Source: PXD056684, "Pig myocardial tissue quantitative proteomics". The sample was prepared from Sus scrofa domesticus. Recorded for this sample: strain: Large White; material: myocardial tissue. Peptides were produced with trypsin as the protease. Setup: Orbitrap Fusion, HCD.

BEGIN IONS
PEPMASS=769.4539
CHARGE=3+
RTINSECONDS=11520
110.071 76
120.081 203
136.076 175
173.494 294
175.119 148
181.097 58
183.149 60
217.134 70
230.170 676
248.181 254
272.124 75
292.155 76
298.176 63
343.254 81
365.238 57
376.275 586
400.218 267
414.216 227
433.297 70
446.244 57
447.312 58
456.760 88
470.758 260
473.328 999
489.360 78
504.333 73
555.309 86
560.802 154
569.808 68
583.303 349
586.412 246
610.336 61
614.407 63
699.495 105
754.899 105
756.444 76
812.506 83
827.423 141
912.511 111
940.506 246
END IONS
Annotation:
376.275 y1 +K[TMT6plex]
473.328 y2 +P
586.412 y3 +L
699.495 y4 +L
446.244 b2 +[TMT6plex]-ES
583.303 b3 +H
292.155 b3^2
827.423 b5 +PF
414.216 b5^2
940.506 b6 +L
470.758 b6^2
569.808 b8^2 +PT
754.899 b12^2
560.802 b8-H2O^2
610.336 b9-H2O^2
555.309 a3
912.511 a6
272.124 int. VDG
298.176 int. PTV
110.071 H immonium
120.081 F immonium
230.170 cleaved tag
Sequence: [TMT6plex]-ESHPFLPTVVDGVLLPK[TMT6plex]
How sure: 0.99
PTMs: a TMT 6/10/11-plex tag on the N-terminus and a TMT 6/10/11-plex tag on K17
Precursor mass error: -2.3 ppm
Intensity explained: 71%
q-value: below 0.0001
Observed mass: 2305.340 Da
Order taken from the database: E1-S2, P4-F5, P7-T8, V9-G12